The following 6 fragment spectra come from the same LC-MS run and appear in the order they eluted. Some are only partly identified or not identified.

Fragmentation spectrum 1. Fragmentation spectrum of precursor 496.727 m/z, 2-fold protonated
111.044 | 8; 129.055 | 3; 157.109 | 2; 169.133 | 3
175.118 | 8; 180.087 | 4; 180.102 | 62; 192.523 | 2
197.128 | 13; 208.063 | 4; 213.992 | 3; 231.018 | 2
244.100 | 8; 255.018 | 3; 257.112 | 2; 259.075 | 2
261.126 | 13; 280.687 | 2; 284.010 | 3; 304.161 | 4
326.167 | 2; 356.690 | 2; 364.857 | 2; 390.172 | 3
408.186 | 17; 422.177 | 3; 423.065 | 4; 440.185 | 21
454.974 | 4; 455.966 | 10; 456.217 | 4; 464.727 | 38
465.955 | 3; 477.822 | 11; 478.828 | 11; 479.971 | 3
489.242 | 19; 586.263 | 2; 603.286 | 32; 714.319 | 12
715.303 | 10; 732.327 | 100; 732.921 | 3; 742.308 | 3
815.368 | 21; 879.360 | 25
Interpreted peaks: {"157.109": "y1-H2O", "175.118": "y1", "197.128": "b2-CH4SO", "261.126": "b2", "304.161": "y2", "390.172": "b3", "408.186": "y7-CH4SO++", "440.185": "y7++", "464.727": "p-CH4SO++", "489.242": "y4", "586.263": "y5-NH3", "603.286": "y5", "714.319": "y6-H2O", "715.303": "y6-NH3", "732.327": "y6", "815.368": "y7-CH4SO", "879.360": "y7"}
Matches:
  IM(ox)ENGQER (almost certain, 99%)
Formula: C38H65N13O16S | Theoretical neutral mass: 991.4393 Da | Matched intensity: 66% | Species: Homo sapiens

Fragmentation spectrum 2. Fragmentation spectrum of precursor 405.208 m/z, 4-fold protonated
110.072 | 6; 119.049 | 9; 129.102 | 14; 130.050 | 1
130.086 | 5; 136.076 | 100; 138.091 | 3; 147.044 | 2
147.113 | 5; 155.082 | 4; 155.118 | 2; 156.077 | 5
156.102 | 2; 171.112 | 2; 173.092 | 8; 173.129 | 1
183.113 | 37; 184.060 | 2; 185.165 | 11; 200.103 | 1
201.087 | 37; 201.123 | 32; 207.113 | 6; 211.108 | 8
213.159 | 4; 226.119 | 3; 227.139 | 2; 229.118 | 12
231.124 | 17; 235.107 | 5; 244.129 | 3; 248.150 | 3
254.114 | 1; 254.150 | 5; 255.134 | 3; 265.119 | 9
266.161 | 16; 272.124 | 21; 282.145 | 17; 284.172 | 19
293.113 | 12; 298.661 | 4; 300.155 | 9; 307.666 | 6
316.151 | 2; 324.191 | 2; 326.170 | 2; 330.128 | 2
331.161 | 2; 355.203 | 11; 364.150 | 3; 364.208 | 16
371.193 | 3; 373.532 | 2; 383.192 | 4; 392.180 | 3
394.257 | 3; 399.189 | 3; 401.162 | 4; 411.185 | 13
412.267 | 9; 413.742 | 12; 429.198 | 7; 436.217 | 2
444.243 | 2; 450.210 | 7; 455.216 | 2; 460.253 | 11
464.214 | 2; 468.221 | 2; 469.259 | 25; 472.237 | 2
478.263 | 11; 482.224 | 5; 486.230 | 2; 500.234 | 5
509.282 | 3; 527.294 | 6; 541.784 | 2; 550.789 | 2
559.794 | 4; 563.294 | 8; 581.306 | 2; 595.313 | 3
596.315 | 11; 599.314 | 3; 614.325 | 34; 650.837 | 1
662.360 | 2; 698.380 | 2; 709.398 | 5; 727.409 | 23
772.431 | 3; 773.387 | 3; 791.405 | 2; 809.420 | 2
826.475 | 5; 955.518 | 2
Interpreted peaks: {"110.072": "immonium H", "129.102": "y1-H2O", "130.086": "y1-NH3", "136.076": "immonium Y", "138.091": "y3+++", "147.113": "y1", "171.112": "int. VA", "173.092": "int. AE-CO", "185.165": "int. VL-CO", "201.087": "int. AE", "201.123": "a2", "207.113": "int. AY-CO", "211.108": "b2-H2O", "213.159": "int. VL", "229.118": "b2", "235.107": "int. AY", "244.129": "int. DK", "254.114": "int. AEA-H2O", "265.119": "int. YE-CO", "266.161": "y2-H2O", "272.124": "int. AEA", "282.145": "b3-H2O", "284.172": "y2", "293.113": "int. YE", "298.661": "y5-H2O++", "300.155": "b3", "307.666": "y5++", "316.151": "int. LSD", "331.161": "int. SDK", "355.203": "y6-H2O++", "364.150": "int. EAY", "364.208": "y6++", "371.193": "int. VAEA", "373.532": "y9+++", "392.180": "int. YEV", "394.257": "y3-H2O", "411.185": "b4-H2O", "412.267": "y3", "413.742": "y7++", "429.198": "b4", "444.243": "int. LSDK", "468.221": "int. SDKH", "469.259": "y8-H2O++", "472.237": "a5", "478.263": "y8++", "482.224": "b5-H2O", "500.234": "b5", "509.282": "y4-H2O", "527.294": "y4", "550.789": "y9-H2O++", "559.794": "y9++", "595.313": "y10++", "596.315": "y5-H2O", "614.325": "y5", "709.398": "y6-H2O", "727.409": "y6", "826.475": "y7", "955.518": "y8"}
Matches:
  EVAEAYEVLSDKHK (almost certain, 99%)
Formula: C71H112N18O25 | Theoretical neutral mass: 1616.8046 Da | Matched intensity: 78% | Species: Homo sapiens

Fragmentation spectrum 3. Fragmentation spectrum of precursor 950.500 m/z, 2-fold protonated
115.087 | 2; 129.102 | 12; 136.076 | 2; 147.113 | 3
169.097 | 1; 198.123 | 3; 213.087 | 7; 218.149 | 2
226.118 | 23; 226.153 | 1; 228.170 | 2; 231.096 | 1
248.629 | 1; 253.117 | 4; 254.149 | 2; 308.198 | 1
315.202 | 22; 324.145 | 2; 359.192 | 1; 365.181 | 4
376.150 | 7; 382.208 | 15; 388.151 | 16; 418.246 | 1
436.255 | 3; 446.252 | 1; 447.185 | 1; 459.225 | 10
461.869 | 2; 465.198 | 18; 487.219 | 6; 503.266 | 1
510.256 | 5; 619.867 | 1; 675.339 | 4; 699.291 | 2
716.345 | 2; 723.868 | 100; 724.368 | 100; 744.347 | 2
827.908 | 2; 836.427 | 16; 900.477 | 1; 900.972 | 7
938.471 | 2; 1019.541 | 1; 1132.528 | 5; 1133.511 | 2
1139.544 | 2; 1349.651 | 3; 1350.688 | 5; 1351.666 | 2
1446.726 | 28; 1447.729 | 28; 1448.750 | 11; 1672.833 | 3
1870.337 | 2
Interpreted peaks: {"129.102": "y1-H2O", "136.076": "immonium Y", "147.113": "y1", "218.149": "y2", "228.170": "b2", "308.198": "b3-NH3", "315.202": "y3", "436.255": "b4-NH3", "446.252": "y4", "503.266": "y5", "510.256": "int. PPLSD", "675.339": "y13++", "723.868": "y14++", "724.368": "y14++ isotope", "827.908": "y16-NH3++", "836.427": "y16++", "900.477": "y17++", "900.972": "y17++ isotope", "1139.544": "y11", "1349.651": "y13", "1446.726": "y14", "1447.729": "y14 isotope"}
Matches:
  VKPQPPLSDAYLSGMPAK via the M+1 peak (about even, 55%)
  VKPQ(deam)PPLSDAYLSGMPAK (less likely, 30%)
Either deamidation, or the instrument picked a heavier isotope.
Species: Homo sapiens

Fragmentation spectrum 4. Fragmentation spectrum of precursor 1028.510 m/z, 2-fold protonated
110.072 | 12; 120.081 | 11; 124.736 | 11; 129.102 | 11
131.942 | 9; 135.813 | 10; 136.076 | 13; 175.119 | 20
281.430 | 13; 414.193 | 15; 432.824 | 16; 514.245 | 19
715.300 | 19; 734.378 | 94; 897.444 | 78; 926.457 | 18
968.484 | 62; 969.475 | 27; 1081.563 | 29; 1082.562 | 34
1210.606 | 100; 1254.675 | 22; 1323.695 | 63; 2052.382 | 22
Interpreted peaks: {"136.076": "immonium Y", "175.119": "y1", "715.300": "b7-NH3", "734.378": "y8", "897.444": "y9", "968.484": "y10", "1081.563": "y11", "1082.562": "y11 isotope", "1210.606": "y12", "1323.695": "y13"}
Matches:
  TSVSGNWIEIAYGTSSGAVR via the M+1 peak (highly likely, 90%)
Formula: C89H139N25O31 | Theoretical neutral mass: 2054.0069 Da | Matched intensity: 70% | Species: Homo sapiens

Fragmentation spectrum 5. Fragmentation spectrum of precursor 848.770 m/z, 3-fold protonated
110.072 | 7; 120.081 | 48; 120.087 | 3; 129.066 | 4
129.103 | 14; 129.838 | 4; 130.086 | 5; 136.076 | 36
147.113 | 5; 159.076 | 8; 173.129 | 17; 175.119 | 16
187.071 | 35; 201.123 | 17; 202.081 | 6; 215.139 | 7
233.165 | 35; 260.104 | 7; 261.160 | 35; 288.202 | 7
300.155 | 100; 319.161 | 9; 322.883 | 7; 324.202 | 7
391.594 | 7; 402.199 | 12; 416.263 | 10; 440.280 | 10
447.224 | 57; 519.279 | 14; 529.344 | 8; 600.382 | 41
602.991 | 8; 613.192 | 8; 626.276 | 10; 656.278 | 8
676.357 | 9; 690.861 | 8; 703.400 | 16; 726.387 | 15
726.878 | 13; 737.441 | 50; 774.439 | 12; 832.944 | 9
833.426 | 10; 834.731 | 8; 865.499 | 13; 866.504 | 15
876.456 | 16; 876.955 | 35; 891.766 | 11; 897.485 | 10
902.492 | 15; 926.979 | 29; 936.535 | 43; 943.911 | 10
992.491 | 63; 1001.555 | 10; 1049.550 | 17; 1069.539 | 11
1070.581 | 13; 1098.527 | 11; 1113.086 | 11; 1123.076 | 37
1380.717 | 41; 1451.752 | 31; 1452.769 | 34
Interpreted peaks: {"110.072": "immonium H", "120.081": "immonium F", "159.076": "a2", "175.119": "y1", "187.071": "b2", "202.081": "int. SN", "233.165": "int. IF-CO", "261.160": "int. IF", "288.202": "y2", "300.155": "b3", "402.199": "int. TSNV", "416.263": "y3", "447.224": "b4", "529.344": "y4", "600.382": "y5", "690.861": "y12++", "726.387": "y13++", "737.441": "y6", "832.944": "y15++", "865.499": "y7", "866.504": "y7 isotope", "876.456": "y16++", "876.955": "y16++ isotope", "926.979": "y17++", "936.535": "y8", "992.491": "y18++", "1380.717": "y12", "1451.752": "y13"}
Matches:
  DAIFIMTSNVASDEIAQHALQLR via the M+1 peak (highly likely, 90%)
Formula: C110H179N31O36S | Theoretical neutral mass: 2542.2850 Da | Matched intensity: 63% | Species: Homo sapiens

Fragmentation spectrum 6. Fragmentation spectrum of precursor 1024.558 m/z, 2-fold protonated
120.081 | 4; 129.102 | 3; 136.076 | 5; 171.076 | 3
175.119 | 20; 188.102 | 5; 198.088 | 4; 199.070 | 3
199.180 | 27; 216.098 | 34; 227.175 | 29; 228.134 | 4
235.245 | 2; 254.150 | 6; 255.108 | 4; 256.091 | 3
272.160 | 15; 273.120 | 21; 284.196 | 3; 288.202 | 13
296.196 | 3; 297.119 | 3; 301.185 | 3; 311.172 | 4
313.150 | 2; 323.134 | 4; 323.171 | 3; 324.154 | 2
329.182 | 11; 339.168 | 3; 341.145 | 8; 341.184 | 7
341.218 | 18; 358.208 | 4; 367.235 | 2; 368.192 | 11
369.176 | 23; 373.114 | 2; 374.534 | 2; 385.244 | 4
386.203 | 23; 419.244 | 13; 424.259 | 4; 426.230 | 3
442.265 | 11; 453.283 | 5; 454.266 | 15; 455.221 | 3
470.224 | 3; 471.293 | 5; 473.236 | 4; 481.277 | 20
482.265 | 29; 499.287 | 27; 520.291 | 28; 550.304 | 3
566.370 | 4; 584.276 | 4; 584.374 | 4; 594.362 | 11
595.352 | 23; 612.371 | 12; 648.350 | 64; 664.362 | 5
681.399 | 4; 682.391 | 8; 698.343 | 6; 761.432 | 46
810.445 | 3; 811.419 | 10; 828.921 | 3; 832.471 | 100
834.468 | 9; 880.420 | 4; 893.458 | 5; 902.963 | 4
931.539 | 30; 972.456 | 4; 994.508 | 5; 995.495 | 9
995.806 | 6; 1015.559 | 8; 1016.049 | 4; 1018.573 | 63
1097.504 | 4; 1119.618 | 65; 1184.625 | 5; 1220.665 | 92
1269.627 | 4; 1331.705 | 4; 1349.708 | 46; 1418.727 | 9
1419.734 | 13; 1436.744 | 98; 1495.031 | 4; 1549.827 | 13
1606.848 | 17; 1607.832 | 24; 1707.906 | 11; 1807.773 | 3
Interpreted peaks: {"175.119": "y1", "188.102": "int. NT-CO", "198.088": "int. NT-H2O", "199.180": "a2", "216.098": "int. NT", "227.175": "b2", "228.134": "int. LN", "254.150": "int. TGL-H2O", "255.108": "int. NTG-H2O", "272.160": "int. TGL", "273.120": "int. NTG", "284.196": "int. VAI", "288.202": "y2", "311.172": "int. LNT-H2O", "329.182": "int. LNT", "341.218": "b3", "386.203": "int. LNTG", "419.244": "y3", "424.259": "b4-H2O", "442.265": "b4", "471.293": "a5", "481.277": "b5-H2O", "482.265": "b5-NH3", "499.287": "b5", "520.291": "y4", "584.374": "a6", "594.362": "b6-H2O", "612.371": "b6", "648.350": "y5", "681.399": "b7-H2O", "761.432": "y6", "811.419": "b8-NH3", "832.471": "y7", "902.963": "y17-NH3++", "931.539": "y8", "1015.559": "p-H2O++", "1016.049": "p-NH3++", "1018.573": "y9", "1119.618": "y10", "1220.665": "y11", "1331.705": "y12-H2O", "1349.708": "y12", "1418.727": "y13-H2O", "1419.734": "y13-H2O isotope", "1436.744": "y13", "1549.827": "y14", "1606.848": "y15", "1707.906": "y16"}
Matches:
  ILNTGLSETTSVAIQTMLR (almost certain, 99%)
Formula: C87H154N24O30S | Theoretical neutral mass: 2047.0983 Da | Matched intensity: 79% | Species: Homo sapiens

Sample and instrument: Taxonomy: Homo sapiens. The digest was prepared with trypsin. Method used for fragmentation: HCD.